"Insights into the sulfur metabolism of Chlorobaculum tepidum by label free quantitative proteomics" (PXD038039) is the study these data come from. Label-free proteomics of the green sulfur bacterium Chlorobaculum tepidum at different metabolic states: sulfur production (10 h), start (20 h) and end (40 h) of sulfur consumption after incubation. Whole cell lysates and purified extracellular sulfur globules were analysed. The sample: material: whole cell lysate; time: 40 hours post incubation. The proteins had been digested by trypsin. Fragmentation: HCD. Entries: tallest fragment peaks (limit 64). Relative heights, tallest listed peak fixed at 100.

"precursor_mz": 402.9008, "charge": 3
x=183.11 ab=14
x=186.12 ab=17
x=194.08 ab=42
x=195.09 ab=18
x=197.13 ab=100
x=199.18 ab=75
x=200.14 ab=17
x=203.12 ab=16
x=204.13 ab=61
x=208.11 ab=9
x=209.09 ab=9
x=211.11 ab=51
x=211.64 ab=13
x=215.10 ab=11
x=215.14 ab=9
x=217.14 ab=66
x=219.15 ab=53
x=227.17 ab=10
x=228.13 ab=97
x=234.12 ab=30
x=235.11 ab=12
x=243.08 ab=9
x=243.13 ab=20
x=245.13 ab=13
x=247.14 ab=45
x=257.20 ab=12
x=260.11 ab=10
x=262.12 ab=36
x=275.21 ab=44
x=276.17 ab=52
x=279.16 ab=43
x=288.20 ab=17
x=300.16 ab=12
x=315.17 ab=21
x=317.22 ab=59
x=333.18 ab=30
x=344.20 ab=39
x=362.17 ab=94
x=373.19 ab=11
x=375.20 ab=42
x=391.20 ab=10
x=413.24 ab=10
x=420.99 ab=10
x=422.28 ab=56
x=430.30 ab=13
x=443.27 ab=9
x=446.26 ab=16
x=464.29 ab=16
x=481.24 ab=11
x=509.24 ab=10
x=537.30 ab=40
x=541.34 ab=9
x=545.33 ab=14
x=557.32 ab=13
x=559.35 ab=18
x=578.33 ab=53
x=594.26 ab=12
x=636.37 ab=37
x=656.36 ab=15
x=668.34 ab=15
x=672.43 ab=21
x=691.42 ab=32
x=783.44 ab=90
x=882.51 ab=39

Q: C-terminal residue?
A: Residue: lysine (K).

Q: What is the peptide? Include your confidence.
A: VQPVFVDFKK
P(correct): 99%

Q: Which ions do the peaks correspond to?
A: 228.13 b2 | 362.17 internal FVD | 783.44 y6 | 422.28 y3 | 211.11 b2-NH3 | 275.21 y2 | 537.30 y4 | 882.51 y7 | 344.20 internal PVF | 636.37 y5 | 200.14 a2 | 211.64 y3 2+ | 257.20 y2-H2O | 509.24 internal FVDF | 391.20 internal DFK | 443.27 internal PVFV

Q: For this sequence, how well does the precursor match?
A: Expected m/z 402.9009; deviation -0.2 ppm.

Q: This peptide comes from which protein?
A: Peptidase, M16 family (CT1548, Q8KC77), residues 516 to 525.